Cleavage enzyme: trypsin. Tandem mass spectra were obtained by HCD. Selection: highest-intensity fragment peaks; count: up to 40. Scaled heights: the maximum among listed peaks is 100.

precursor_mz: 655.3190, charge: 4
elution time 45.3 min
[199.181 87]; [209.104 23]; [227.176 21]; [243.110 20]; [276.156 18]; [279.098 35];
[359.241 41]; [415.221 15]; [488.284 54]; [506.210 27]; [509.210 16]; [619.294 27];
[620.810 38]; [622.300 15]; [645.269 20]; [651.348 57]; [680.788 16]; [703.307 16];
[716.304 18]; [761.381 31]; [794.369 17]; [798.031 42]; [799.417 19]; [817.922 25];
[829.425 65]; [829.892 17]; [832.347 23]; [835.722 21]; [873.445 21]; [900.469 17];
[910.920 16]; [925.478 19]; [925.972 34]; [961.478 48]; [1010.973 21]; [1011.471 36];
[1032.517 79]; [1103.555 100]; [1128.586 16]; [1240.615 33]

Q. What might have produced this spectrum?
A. LLNQEHEFETHHAAYFYEAIR (0.99)

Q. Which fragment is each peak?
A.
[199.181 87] a2; [209.104 23] int HA; [227.176 21] b2; [243.110 20] int NQ; [276.156 18] n/a; [279.098 35] n/a;
[359.241 41] y3; [415.221 15] n/a; [488.284 54] y4; [506.210 27] n/a; [509.210 16] int NQEH; [619.294 27] n/a;
[620.810 38] y10++; [622.300 15] n/a; [645.269 20] n/a; [651.348 57] y5; [680.788 16] n/a; [703.307 16] n/a;
[716.304 18] n/a; [761.381 31] n/a; [794.369 17] n/a; [798.031 42] y19+++; [799.417 19] n/a; [817.922 25] n/a;
[829.425 65] n/a; [829.892 17] n/a; [832.347 23] n/a; [835.722 21] y20+++; [873.445 21] n/a; [900.469 17] n/a;
[910.920 16] b15++; [925.478 19] n/a; [925.972 34] n/a; [961.478 48] y7; [1010.973 21] y16++; [1011.471 36] y16++ isotope;
[1032.517 79] y8; [1103.555 100] y9; [1128.586 16] n/a; [1240.615 33] y10